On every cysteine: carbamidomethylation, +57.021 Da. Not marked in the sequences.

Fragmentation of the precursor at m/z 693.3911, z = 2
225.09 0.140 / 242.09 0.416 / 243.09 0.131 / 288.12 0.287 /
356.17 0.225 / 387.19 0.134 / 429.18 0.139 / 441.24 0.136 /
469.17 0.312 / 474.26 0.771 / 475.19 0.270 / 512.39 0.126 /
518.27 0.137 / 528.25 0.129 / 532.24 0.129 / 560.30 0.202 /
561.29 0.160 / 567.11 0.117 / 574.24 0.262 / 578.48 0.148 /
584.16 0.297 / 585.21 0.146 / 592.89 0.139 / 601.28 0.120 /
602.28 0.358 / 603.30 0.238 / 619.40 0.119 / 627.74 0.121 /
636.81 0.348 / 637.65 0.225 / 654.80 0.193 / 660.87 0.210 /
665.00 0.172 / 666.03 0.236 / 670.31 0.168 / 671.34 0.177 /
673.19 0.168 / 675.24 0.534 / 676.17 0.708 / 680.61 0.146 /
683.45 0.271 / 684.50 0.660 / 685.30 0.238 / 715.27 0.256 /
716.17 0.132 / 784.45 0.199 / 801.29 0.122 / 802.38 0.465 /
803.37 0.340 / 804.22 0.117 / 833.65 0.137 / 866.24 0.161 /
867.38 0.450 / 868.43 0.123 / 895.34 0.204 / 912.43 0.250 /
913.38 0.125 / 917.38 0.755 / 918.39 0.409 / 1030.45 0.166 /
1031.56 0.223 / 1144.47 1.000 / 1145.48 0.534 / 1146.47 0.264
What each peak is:
- 288.12: y2
- 387.19: y3
- 474.26: y4
- 602.28: y5
- 715.27: y6
- 802.38: y7
- 917.38: y8
- 1030.45: y9
- 1144.47: y10
- 636.81: y11 2+
- 242.09: b2
- 356.17: b3
- 469.17: b4
- 584.16: b5
- 671.34: b6
- 912.43: b8
- 225.09: b2-NH3
- 567.11: b5-NH3
- 895.34: b8-NH3
- 441.24: a4
- 784.45: b7 or y7-H2O
- 684.50: prec-H2O 2+
- 475.19: y4 isotope
- 716.17: y6 isotope
- 913.38: b8 isotope
- 918.39: y8 isotope
- 1145.48: y10 isotope
Rank 1: IQNLDSLQSVLR (99%)
Theoretical neutral mass: 1384.7674 Da; Precursor mass error: +0.2 ppm; Matched intensity: 54%; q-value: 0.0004; Observed mass: 1384.768 Da; Residues whose order the peaks leave open: L11-R12

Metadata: Digest: trypsin. Which fragmentation method? CID. Fragment m/z values are accurate only to about 0.5.